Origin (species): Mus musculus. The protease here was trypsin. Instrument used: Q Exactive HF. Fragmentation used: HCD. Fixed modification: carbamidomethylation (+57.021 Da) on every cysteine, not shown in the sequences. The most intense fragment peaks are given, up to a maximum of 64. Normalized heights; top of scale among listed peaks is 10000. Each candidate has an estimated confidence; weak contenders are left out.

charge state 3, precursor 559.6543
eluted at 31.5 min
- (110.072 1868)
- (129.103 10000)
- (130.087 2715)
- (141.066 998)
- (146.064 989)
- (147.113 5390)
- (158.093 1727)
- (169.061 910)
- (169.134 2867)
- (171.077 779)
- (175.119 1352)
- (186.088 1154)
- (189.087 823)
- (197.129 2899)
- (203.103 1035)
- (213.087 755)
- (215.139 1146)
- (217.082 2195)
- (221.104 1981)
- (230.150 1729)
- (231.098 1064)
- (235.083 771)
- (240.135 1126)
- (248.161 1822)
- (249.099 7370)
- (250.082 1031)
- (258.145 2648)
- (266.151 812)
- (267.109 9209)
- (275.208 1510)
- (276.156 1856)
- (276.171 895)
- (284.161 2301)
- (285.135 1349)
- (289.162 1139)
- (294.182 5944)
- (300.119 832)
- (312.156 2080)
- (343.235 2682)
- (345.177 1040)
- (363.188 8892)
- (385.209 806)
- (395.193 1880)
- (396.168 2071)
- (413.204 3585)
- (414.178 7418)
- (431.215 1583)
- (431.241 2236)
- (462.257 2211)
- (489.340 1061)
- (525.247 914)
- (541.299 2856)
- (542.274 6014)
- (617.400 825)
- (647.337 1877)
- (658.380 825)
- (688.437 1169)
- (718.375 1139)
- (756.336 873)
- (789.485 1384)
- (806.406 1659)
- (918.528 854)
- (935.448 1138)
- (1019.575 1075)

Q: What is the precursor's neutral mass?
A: It comes to 1675.941 Da, via (m/z − 1.00728) × 3.

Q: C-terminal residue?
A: The residue is lysine (K).

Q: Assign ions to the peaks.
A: y1-H2O at 129.103, y1-NH3 at 130.087, y1 at 147.113, y2 at 275.208, b3 at 343.235, int(ITES) at 431.215, y4 at 489.340, b5-H2O at 541.299, y5 at 617.400, b6 at 658.380, y6 at 688.437, y7 at 789.485, y8 at 918.528, y9 at 1019.575

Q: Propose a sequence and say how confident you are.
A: KITESVTETAQTIKK (high, 99%)